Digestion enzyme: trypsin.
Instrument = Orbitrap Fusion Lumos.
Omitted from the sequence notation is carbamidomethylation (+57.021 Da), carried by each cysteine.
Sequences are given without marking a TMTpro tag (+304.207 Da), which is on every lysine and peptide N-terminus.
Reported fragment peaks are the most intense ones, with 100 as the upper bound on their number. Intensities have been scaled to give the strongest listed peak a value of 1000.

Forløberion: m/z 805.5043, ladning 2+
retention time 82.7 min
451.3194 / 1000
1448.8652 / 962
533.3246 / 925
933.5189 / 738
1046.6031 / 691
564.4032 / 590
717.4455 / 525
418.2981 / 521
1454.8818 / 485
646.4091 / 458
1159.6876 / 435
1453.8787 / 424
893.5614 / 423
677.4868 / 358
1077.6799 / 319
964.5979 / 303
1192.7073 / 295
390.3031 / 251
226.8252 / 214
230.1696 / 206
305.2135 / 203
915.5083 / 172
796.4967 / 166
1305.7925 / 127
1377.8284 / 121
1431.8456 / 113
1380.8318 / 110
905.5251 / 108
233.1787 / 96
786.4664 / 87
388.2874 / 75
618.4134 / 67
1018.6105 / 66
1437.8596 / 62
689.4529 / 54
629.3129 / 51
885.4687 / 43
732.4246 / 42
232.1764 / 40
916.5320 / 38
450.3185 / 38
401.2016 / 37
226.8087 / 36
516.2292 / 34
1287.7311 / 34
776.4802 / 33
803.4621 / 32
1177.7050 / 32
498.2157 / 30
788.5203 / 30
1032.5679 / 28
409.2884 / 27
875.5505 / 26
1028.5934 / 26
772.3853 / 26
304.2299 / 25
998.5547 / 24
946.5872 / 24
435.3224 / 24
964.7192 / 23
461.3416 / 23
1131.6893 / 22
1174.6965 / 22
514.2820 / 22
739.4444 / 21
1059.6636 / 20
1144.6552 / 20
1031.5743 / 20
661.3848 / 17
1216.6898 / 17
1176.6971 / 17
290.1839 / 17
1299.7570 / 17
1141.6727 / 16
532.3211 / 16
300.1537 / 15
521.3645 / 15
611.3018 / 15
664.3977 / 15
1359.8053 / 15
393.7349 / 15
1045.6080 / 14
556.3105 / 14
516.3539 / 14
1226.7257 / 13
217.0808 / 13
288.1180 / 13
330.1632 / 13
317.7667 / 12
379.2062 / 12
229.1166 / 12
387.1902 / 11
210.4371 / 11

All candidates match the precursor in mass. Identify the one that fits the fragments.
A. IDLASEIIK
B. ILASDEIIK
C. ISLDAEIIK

A, i.e. IDLASEIIK.

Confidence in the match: high, 99%
Peak assignments:
451.3194: y(1)
533.3246: b(2)
933.5189: b(6)
1046.6031: b(7)
564.4032: y(2)
717.4455: b(4)
418.2981: b(1)
646.4091: b(3)
1159.6876: b(8)
893.5614: y(5)
677.4868: y(3)
1077.6799: y(7)
964.5979: y(6)
1192.7073: y(8)
390.3031: a(1)
305.2135: intact tag
915.5083: b(6)-H2O
796.4967: p-H2O^2
905.5251: a(6)
786.4664: b(5)-H2O
618.4134: a(3)
1018.6105: a(7)
689.4529: a(4)
401.2016: int LASE
788.5203: y(4)-H2O
875.5505: y(5)-H2O
1028.5934: b(7)-H2O
946.5872: y(6)-H2O
1131.6893: a(8)
1174.6965: y(8)-H2O
1059.6636: y(7)-H2O
1141.6727: b(8)-H2O
300.1537: int DLA
217.0808: int SE
288.1180: int ASE
330.1632: int SEI
229.1166: int DL